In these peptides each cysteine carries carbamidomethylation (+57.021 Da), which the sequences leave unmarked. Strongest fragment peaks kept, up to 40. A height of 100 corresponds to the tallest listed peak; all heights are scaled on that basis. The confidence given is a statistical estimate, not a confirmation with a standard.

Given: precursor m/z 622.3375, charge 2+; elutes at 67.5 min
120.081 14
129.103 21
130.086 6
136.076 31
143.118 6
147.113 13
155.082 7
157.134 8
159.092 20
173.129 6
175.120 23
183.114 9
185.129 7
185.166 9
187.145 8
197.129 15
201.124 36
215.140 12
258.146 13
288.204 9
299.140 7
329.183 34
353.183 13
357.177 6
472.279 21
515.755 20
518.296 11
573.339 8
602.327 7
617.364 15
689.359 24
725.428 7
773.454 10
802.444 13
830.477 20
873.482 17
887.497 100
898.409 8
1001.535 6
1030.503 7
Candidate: ELQALSEQLGR
Estimated probability: 0.99
PTMs: none | Monoisotopic mass: 1242.6568 Da | Mass error: +2.9 ppm | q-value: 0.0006 | Source protein: Ran-binding protein 10 (RANBP10, Q6VN20) | Position in protein: 517-527
Fragment assignments:
y1: 175.120
a2: 215.140
b3-H2O: 353.183
y5: 602.327
y6: 689.359
y7: 802.444
y8: 873.482
y9: 1001.535

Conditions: Origin (species): Homo sapiens. Proteins were digested with trypsin. Instrument: Q Exactive; fragmentation: HCD.